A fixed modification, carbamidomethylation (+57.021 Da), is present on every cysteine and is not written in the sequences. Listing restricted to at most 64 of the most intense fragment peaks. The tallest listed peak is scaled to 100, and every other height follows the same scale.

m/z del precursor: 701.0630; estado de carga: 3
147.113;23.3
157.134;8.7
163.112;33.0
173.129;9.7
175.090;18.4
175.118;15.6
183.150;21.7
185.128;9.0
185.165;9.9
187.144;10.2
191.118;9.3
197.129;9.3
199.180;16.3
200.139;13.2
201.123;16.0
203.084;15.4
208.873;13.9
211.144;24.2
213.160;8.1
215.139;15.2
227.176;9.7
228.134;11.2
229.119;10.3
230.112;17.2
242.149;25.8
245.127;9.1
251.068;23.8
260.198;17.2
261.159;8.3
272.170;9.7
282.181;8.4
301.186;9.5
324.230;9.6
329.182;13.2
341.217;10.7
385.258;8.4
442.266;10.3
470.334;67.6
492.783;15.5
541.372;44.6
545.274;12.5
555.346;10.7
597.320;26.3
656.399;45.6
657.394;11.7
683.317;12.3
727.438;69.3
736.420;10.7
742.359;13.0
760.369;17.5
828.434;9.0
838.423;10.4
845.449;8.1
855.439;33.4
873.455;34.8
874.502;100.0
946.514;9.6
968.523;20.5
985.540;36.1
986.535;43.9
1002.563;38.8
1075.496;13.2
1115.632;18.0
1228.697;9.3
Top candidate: AMTQLTGGLLLQFADAPLLK
How sure: 99%
Chemical formula: C96H161N23O27S
Monoisotopic mass: 2100.1653 Da
Share of listed intensity explained: 69%
Bonds covered: 14 of 19
From protein: glutamate carboxypeptidase II (PMEA_00006385, A0AAU9WK60)
Residues: 585-604
Residues the ladder does not order: A1-M2, T3-L5, T6-G8
Fragment ions:
ion	m/z
y1	147.11
y2	260.20
y3++	187.14
y4	470.33
y5	541.37
y6	656.40
y7	727.44
y8	874.50
y9	1002.56
b2	203.08
b5	545.27
b8	760.37
b9	873.46
b10	986.54
y9-NH3	985.54
y9-H2O++	492.78
b8-H2O	742.36
b9-H2O	855.44
b10-H2O	968.52
a2	175.09
internal PL-CO	183.15
internal LT-H2O	197.13
internal LL-CO	199.18
internal PL	211.14
internal LT	215.14
internal LL	227.18
internal GGL	228.13
internal TQ	230.11
internal QL	242.15
internal APL	282.18
internal PLL	324.23
internal LTGG	329.18
internal GGLL	341.22

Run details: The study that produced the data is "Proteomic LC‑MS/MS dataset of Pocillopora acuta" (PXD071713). Sample species: Pocillopora acuta. Sample conditions: material: whole larvae (pool of 10); time: stage 4 settler. The enzyme used for digestion was trypsin. Mass spectrometer Q Exactive HF, fragmentation HCD.